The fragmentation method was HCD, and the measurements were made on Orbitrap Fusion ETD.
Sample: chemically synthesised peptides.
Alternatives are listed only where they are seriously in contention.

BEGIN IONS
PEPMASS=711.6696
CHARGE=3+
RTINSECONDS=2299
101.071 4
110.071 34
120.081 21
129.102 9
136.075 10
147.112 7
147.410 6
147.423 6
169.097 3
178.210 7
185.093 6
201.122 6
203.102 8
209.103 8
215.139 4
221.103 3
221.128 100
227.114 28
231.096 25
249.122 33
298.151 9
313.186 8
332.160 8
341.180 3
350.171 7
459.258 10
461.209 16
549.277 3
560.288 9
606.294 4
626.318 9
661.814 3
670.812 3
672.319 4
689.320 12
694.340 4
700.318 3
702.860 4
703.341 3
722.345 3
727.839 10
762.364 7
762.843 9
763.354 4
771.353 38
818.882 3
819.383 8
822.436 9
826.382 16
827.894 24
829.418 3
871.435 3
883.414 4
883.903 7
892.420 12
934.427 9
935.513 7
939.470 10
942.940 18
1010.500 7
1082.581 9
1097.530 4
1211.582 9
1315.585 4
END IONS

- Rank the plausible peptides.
  1. TFTELSNENSALHEVYAHA	0.99

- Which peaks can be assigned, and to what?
  110.071 imm H, 120.081 imm F, 136.075 imm Y, 201.122 int. LS, 203.102 int. TE-CO, 209.103 y2-H2O, 221.128 a2, 227.114 y2, 231.096 int. TE, 249.122 b2, 298.151 y3, 332.160 b3-H2O, 350.171 b3, 461.209 y4, 549.277 y10++, 560.288 y5, 606.294 y11++, 661.814 y12-H2O++, 670.812 y12++, 689.320 y6, 727.839 y13++, 762.843 y14-NH3++, 763.354 y14-NH3++ iso1, 771.353 y14++, 818.882 y15-H2O++, 819.383 y15-NH3++, 826.382 y7, 827.894 y15++, 883.414 y16-H2O++, 883.903 y16-NH3++, 892.420 y16++, 934.427 y17-NH3++, 939.470 y8, 942.940 y17++, 1010.500 y9, 1097.530 y10, 1211.582 y11

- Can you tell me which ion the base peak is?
  m/z 221.128 represents a2, namely the first 2 residues (TF), charge 1+, minus CO.

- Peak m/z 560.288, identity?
  m/z 560.288 is assigned as y5, that is, the last 5 residues (VYAHA), charge 1+.

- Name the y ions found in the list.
  y2, y3, y4, y5, y6, y7, y8, y9, y10, y11, y12, y13, y14, y15, y16 and y17.